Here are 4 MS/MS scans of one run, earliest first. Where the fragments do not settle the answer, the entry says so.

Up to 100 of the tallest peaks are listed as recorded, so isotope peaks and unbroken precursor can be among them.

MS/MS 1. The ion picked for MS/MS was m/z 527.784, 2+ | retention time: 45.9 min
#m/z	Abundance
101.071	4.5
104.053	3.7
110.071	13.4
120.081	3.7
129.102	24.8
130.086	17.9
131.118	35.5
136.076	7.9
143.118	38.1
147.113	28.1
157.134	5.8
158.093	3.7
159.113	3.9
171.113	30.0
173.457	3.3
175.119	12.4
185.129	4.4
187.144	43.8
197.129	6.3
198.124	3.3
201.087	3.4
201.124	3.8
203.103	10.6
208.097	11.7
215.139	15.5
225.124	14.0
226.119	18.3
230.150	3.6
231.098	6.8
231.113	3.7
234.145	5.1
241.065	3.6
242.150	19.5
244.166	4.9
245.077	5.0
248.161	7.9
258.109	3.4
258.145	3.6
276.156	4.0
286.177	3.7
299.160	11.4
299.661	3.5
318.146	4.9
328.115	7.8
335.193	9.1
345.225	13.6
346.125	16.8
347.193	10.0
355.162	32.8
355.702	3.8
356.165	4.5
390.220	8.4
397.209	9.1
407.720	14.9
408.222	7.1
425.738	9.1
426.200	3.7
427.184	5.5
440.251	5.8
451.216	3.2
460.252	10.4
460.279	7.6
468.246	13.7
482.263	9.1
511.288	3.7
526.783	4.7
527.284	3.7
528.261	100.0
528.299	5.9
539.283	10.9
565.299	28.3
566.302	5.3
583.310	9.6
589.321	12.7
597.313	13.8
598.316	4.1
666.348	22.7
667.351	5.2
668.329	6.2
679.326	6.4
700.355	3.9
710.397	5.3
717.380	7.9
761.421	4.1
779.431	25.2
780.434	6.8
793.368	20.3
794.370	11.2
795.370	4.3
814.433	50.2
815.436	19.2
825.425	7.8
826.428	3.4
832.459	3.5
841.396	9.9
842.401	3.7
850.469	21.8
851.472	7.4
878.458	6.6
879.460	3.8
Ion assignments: none
Peptide matches: not identified
Seems to contain ions of: LQPQEIAEK [z=2] - y1 147.113, b2 242.150, y2 276.156, y3 347.193, y4 460.279, y5 589.321, y6 717.380, y7 814.433

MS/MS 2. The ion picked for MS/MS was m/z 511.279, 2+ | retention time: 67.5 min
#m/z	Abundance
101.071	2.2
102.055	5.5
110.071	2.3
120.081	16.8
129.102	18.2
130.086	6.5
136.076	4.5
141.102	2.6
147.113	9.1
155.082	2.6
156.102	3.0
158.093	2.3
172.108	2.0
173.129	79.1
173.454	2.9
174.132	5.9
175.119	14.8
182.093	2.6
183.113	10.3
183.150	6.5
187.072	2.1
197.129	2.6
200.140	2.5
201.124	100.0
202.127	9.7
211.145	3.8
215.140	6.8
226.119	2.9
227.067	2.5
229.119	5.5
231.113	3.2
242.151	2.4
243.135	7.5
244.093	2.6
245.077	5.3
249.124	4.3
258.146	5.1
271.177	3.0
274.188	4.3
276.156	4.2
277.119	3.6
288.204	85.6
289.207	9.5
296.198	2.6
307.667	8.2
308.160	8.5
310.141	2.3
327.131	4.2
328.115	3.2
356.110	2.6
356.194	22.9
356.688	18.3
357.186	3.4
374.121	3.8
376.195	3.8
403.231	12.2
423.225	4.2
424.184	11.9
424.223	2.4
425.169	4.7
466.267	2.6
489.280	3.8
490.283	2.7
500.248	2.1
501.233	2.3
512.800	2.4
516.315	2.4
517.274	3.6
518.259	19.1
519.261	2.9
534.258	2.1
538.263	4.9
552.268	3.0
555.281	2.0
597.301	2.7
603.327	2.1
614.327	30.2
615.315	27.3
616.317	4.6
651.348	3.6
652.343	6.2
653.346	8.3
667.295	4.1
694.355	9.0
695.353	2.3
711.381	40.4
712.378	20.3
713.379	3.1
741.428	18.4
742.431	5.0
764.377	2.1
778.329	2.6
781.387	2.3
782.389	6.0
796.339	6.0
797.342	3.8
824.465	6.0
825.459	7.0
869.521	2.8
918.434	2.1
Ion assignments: none
Peptide matches: unassigned

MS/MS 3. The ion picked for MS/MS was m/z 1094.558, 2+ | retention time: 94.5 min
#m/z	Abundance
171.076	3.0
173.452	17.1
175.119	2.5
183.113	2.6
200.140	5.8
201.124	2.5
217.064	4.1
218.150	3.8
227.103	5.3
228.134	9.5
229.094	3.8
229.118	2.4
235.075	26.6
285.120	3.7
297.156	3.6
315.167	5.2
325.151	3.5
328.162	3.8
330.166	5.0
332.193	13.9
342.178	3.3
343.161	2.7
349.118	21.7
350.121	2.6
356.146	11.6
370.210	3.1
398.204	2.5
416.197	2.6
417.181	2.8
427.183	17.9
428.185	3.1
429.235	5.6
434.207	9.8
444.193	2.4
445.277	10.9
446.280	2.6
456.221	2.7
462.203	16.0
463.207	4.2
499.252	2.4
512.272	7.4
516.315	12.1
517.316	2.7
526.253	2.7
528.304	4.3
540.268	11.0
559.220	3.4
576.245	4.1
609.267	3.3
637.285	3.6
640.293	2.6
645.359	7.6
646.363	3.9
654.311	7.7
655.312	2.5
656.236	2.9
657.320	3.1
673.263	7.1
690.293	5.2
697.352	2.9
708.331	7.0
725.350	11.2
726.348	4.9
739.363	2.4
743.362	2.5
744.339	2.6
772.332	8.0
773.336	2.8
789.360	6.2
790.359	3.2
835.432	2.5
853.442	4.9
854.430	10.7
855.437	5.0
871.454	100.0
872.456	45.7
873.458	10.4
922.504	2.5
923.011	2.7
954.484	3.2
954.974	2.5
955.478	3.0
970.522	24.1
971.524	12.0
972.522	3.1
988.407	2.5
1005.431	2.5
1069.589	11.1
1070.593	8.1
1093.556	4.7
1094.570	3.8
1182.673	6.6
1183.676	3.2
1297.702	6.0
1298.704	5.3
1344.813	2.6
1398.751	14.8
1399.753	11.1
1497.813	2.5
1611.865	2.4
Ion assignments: none
Peptide matches: none found
Seems to contain ions of: M[+15.9949]SNINNVTDIVVPEEALNAK [z=2] - y2 218.150, b2 235.075, y3 332.193, b3 349.118, y4 445.277, b4 462.203, y5 516.315, b5 576.245, y6 645.359, b7 789.360, y8 871.454, y9 970.522, b9 1005.431, y10 1069.589, y11 1182.673, y12 1297.702, y13 1398.751, y14 1497.813, y15 1611.865

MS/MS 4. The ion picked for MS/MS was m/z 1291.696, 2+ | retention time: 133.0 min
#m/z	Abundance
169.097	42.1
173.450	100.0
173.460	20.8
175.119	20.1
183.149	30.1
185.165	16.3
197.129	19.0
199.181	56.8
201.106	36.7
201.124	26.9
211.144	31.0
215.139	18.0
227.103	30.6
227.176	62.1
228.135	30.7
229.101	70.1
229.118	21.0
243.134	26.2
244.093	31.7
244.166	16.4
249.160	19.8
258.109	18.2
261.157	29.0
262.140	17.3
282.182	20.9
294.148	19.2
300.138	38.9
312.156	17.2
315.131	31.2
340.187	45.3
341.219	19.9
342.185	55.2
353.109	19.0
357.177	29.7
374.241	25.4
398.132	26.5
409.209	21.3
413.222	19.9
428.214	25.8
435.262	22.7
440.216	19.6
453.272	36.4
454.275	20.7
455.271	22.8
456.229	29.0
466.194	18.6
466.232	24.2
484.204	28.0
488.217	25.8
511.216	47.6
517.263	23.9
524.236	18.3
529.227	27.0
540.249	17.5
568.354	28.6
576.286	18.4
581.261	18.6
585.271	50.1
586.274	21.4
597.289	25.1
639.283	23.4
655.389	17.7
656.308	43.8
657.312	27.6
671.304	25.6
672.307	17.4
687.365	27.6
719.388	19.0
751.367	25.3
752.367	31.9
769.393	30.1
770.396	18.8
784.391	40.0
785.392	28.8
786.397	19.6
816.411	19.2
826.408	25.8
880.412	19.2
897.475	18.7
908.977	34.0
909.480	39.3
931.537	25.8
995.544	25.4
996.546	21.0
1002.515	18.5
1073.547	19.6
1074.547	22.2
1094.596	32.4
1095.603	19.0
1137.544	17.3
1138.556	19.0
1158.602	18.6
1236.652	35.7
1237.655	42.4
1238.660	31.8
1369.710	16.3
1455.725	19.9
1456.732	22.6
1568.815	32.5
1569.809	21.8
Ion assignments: none
Peptide matches: unidentified

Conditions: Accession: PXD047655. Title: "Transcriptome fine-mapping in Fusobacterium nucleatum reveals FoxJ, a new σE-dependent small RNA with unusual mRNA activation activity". Biological source: Fusobacterium nucleatum subsp. nucleatum ATCC 23726. Conditions of this sample: strain: ATCC 23726; material: cells; genome: NZ_CP028109.1. Cleavage enzyme: trypsin. Instrument: Orbitrap Fusion, HCD.